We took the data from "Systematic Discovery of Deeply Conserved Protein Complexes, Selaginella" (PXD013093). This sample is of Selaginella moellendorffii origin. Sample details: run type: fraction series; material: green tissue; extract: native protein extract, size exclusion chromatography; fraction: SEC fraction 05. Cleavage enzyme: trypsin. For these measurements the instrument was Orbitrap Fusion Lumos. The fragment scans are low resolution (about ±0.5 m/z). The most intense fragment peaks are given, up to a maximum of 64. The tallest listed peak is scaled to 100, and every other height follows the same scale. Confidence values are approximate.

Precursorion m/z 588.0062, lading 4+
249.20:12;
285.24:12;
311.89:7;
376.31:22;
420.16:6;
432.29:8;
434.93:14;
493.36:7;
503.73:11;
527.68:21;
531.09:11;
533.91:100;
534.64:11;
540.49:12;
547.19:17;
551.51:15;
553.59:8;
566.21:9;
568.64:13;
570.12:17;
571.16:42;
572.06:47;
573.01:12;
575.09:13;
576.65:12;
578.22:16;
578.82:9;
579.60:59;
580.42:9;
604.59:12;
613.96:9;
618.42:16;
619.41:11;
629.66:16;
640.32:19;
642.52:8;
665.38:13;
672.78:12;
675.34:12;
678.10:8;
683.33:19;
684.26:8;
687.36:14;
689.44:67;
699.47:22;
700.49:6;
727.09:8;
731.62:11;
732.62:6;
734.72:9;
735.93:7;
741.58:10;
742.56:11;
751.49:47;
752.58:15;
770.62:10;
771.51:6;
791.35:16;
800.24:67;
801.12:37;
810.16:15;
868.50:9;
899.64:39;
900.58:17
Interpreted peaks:
ion	m/z
y3	432.29
y5	618.42
y6	731.62
y7	868.50
y7++	434.93
y9++	572.06
y10++	629.66
y10+++	420.16
y13++	800.24
y13+++	533.91
y17+++	689.44
b2	285.24
b4	493.36
b5++	311.89
b10++	604.59
b11++	672.78
b12++	741.58
b13++	810.16
y11-H2O++	678.10
y4 or b9++	547.19
b6 or y12++	751.49
y6 13C	732.62
Assignment: FHAHEEPEDDHHHLADQER
Confidence: 99%
Precursor mass error: +0.1 ppm | Backbone bonds with an ion: 11 of 18 | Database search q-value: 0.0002 | Source protein: Uncharacterized protein (SELMODRAFT_410905, D8RG88) | Position in protein: 119-137 | Taxon: Selaginella moellendorffii | Neutral mass: 2347.996 Da